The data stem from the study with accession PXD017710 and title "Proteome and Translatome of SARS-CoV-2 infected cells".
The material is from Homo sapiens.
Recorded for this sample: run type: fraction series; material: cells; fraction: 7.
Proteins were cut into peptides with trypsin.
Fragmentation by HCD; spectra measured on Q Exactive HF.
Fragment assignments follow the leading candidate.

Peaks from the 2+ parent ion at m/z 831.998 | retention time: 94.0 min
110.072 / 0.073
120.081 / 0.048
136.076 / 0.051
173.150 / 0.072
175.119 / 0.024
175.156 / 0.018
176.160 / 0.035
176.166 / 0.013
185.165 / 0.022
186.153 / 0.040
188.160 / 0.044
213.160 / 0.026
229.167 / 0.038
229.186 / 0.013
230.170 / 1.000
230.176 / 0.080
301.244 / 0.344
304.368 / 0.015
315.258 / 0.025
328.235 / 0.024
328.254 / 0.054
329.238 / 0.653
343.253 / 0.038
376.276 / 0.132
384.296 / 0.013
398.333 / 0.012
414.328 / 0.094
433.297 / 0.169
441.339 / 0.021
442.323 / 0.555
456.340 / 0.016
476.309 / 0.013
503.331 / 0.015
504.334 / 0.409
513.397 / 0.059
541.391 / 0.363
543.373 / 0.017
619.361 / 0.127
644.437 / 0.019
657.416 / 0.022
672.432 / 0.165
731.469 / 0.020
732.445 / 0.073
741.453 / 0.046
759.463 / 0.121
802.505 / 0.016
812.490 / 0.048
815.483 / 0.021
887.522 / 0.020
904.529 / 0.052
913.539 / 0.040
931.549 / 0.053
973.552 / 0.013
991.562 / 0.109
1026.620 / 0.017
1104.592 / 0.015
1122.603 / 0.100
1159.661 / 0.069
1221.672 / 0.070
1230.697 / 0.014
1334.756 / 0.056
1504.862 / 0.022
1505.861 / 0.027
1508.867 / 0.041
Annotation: internal-IV-CO 185.165 | internal-IV 213.160 | whole tag 230.170 | a1+ 301.244 | b1+ 329.238 | y1+ 376.276 | a2+ 414.328 | y2+ 433.297 | b2+ 442.323 | y3+ 504.334 | a3+ 513.397 | b3+ 541.391 | y4+ 619.361 | a4+ 644.437 | b4+ 672.432 | a5+ 731.469 | y5+ 732.445 | b5-H2O+ 741.453 | b5+ 759.463 | b6-H2O+ 812.490 | y6-H2O+ 815.483 | y7+ 904.529 | b7-H2O+ 913.539 | b7+ 931.549 | y8-H2O+ 973.552 | y8+ 991.562 | b8-H2O+ 1026.620 | y9-H2O+ 1104.592 | y9+ 1122.603 | b9+ 1159.661 | y10+ 1221.672 | b10+ 1230.697 | y11+ 1334.756
Possible identities:
- [TMT6plex]-VIVMSATLDAGK[TMT6plex] [0.99]
Modifications: a TMT 6/10/11-plex tag on the N-terminus and a TMT 6/10/11-plex tag on K12 | Theoretical neutral mass: 1661.9792 Da | Explained intensity: 84% | Backbone bonds with an ion: 10 of 11 | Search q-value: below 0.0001 | Source protein: ATP-dependent RNA helicase DHX15 (DHX15, O43143) | Position in protein: 288-299 | Species: Homo sapiens | Measured neutral mass: 1661.981 Da